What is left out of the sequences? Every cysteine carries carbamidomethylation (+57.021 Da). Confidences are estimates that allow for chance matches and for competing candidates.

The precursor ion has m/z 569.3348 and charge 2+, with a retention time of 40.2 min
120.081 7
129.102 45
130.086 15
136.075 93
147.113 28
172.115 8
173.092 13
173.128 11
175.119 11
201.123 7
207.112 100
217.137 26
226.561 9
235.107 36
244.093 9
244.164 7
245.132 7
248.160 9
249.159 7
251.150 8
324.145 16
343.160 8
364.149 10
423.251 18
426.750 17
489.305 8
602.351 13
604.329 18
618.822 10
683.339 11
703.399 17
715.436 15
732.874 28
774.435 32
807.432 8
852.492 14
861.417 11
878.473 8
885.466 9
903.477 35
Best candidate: TAIHIAEAALK
Probability: 99%
Modified residues: none
Elemental formula: C51H88N14O15
Theoretical neutral mass: 1136.6554 Da
Mass error: -0.3 ppm
Explained intensity: 23%
Cleavages seen: 7 of 10
Species: Fervidobacterium pennivorans
Precursor neutral mass: 1136.655 Da
Termini: one end was not made by the enzyme
Interpreted peaks:
129.102 → y1-H2O
130.086 → y1-NH3
147.113 → y1
173.092 → b2
426.750 → y8 2+
602.351 → y6
715.436 → y7
807.432 → b8
852.492 → y8
878.473 → b9

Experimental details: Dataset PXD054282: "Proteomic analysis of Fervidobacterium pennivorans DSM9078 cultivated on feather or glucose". The sample was taken from Fervidobacterium pennivorans DSM 9078. Protease for the digest: trypsin. These spectra were measured on Orbitrap Exploris 480.